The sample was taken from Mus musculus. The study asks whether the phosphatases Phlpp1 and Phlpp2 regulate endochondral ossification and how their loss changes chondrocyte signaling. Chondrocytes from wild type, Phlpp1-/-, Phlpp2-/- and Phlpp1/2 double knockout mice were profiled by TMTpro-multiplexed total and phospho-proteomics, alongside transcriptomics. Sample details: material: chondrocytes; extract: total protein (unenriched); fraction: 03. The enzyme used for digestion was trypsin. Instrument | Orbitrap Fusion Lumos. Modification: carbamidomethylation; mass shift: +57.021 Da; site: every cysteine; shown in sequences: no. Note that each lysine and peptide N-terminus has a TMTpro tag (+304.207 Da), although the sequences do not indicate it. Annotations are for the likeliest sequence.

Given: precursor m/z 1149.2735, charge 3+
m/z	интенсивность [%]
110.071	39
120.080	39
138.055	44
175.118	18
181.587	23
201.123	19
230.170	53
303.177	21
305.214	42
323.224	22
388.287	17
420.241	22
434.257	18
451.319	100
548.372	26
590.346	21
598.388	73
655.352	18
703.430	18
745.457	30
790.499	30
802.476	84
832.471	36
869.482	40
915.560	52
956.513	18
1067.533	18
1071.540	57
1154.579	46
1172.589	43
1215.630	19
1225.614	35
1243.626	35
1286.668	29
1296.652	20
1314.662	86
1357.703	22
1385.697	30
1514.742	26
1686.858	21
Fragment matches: 110.071 H immonium, 120.080 F immonium, 305.214 whole tag, 434.257 b1, 451.319 y1, 590.346 b3, 703.430 b4, 790.499 y4, 832.471 b5, 956.513 y14-NH3 2+
Peptide: EVGIEFM[Oxidation]DLYSHLVPVYDVEPLEK
Assignment confidence: very likely
Mods: oxidation on M7
Precursor error: -1.1 ppm
Intensity explained: 26%
Cleavages seen: 6 of 23
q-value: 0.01
Source protein: Pre-mRNA-processing-splicing factor 8 (Prpf8, Q99PV0)
Position in protein: 893-916
Taxon: Mus musculus
Neutral mass: 3444.799 Da